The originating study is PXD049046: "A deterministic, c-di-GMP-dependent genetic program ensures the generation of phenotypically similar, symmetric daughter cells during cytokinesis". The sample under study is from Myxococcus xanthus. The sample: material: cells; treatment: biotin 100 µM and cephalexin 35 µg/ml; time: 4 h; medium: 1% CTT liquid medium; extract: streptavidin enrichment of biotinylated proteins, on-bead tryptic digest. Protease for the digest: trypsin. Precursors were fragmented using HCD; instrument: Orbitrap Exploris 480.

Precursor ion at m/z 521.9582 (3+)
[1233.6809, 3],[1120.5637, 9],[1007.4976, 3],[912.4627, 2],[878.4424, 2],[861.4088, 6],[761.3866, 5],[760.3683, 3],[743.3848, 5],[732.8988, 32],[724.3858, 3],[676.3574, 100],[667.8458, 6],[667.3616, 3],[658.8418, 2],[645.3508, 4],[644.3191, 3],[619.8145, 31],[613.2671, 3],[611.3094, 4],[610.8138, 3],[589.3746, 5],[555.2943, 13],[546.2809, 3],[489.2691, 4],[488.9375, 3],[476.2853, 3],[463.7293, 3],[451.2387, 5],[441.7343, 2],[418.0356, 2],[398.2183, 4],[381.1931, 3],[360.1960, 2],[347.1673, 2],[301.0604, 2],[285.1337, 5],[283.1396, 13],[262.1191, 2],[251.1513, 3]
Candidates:
  VLLENLLRHEDGR - 99%
Elemental formula: C67H114N22O21
Calculated monoisotopic mass: 1562.8529 Da
Error: -0.1 ppm
Share of listed intensity explained: 66%
Matched peaks: 347.1673 = y(3), 613.2671 = y(5), 441.7343 = y(7) 2+, 555.2943 = y(9) 2+, 619.8145 = y(10) 2+, 676.3574 = y(11) 2+, 451.2387 = y(11) 3+, 732.8988 = y(12) 2+, 488.9375 = y(12) 3+, 489.2691 = y(8)-H2O 2+, 610.8138 = y(10)-H2O 2+, 667.8458 = y(11)-NH3 2+, 724.3858 = y(12)-NH3 2+